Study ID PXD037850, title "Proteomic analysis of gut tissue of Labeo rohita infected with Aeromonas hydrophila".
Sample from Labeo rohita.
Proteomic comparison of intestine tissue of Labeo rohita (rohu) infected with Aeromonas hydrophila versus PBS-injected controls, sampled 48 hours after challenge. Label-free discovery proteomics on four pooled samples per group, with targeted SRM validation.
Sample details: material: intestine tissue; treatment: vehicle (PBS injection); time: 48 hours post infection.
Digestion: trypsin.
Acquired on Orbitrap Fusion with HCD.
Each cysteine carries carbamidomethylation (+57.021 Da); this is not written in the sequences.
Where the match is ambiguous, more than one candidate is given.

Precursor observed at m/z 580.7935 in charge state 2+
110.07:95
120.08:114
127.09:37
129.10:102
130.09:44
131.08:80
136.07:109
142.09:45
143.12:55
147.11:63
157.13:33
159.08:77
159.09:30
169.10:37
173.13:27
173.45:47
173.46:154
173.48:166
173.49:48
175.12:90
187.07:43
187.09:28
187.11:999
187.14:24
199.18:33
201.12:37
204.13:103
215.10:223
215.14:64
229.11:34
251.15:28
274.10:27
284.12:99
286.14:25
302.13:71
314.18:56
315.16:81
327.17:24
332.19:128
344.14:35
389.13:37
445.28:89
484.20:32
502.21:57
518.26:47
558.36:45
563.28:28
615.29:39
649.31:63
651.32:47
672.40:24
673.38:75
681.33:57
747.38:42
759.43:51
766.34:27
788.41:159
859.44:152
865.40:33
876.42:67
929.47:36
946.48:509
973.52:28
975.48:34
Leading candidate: DVSADDLLQGK - high
Formula: C48H81N13O20 | Theoretical neutral mass: 1159.5721 Da | Precursor mass error: +0.3 ppm | Share of listed intensity explained: 63% | Cleavages seen: 9 of 10 | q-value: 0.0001
Interpreted peaks: y1-H2O 129.10; y1-NH3 130.09; int SA-CO 131.08; y1 147.11; int SA 159.08; int AD 187.07; a2 187.11; int DL-CO 201.12; y2 204.13; b2 215.10; int DL 229.11; int SAD 274.10; b3-H2O 284.12; b3 302.13; y3-H2O 314.18; y3-NH3 315.16; y3 332.19; int DDL 344.14; int SADD 389.13; y4 445.28; y5 558.36; y6 673.38; y7 788.41; y8 859.44; y9 946.48